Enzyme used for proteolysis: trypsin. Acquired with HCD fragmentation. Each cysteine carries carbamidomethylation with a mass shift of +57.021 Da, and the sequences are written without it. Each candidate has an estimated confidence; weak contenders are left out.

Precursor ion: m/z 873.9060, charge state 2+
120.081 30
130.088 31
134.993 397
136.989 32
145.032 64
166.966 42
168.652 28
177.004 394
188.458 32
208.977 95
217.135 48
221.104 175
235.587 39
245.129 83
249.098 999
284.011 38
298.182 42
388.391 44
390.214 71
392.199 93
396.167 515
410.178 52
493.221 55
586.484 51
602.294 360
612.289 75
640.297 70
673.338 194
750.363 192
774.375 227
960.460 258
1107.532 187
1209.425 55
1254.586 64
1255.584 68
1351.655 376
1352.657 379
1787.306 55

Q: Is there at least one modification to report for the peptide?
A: Yes. What should be reported: cyclisation to pyroglutamate on the N-terminus.

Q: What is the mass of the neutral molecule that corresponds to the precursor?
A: First m/z − 1.00728, then × 2: 1745.797 Da.

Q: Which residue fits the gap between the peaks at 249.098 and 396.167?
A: It works out to 147.069, which fits phenylalanine (F) (residue mass 147.068).

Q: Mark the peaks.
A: y3+ +GWK at 390.214, y5+ +PD at 602.294, y6+ +A at 673.338, y7+ +T at 774.375, y8+ +W at 960.460, y9+ +F at 1107.532, y10+ +F at 1254.586, y11+ +P at 1351.655, b2+ +[-17.0265]-QH at 249.098, b3+ +F at 396.167, b4+ +P at 493.221, b5+ +F at 640.297, y1-NH3+ at 130.088, a2+ at 221.104, internal FP-CO at 217.135, internal FP at 245.129, internal FPF at 392.199, internal PFFWTA at 750.363, imm F at 120.081, y10+ 13C at 1255.584, y11+ 13C at 1352.657

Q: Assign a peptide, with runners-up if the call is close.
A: [-17.0265]-QHFPFFWTAPDGWK (prob. 99%)

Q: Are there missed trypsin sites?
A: Count: 0.